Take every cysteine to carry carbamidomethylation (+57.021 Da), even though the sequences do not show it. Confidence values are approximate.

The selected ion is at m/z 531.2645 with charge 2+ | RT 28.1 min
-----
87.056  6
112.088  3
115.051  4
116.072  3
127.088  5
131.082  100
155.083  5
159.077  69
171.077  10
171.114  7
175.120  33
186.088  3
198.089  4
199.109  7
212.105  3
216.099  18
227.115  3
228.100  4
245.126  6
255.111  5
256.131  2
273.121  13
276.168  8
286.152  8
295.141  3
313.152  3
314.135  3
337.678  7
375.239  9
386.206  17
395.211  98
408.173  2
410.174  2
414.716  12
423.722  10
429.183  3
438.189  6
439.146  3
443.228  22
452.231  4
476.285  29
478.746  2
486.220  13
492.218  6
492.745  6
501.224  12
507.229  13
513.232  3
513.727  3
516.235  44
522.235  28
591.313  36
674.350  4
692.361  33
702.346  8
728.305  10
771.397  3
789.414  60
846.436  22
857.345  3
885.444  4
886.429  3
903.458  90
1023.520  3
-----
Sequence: SAGGPTDTVTR, 99%
Mods: none | Chemical formula: C42H72N14O18 | Intensity explained: 80% | Termini: one end was not made by the enzyme
Fragment matches:
| m/z | ion |
|---|---|
| 87.056 | int GG-28 |
| 112.088 | R-17 immonium |
| 115.051 | int GG |
| 127.088 | int GP-28 |
| 131.082 | a2 |
| 155.083 | int GP |
| 159.077 | b2 |
| 171.114 | int PT-28 |
| 175.120 | y1 |
| 186.088 | int AGG |
| 198.089 | b3-18 |
| 199.109 | int PT |
| 212.105 | int GGP |
| 216.099 | b3 |
| 245.126 | a4 |
| 255.111 | b4-18 |
| 256.131 | int GPT |
| 273.121 | b4 |
| 276.168 | y2 |
| 313.152 | int GGPT |
| 314.135 | int PTD |
| 337.678 | y6-18^2+ |
| 375.239 | y3 |
| 386.206 | y7-18^2+ |
| 395.211 | y7^2+ |
| 414.716 | y8-18^2+ |
| 423.722 | y8^2+ |
| 443.228 | y9-18^2+ |
| 452.231 | y9^2+ |
| 476.285 | y4 |
| 478.746 | y10-18^2+ |
| 591.313 | y5 |
| 674.350 | y6-18 |
| 692.361 | y6 |
| 771.397 | y7-18 |
| 789.414 | y7 |
| 846.436 | y8 |
| 885.444 | y9-18 |
| 886.429 | y9-17 |
| 903.458 | y9 |

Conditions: The proteins underwent trypsin digestion. Instrument: Q Exactive.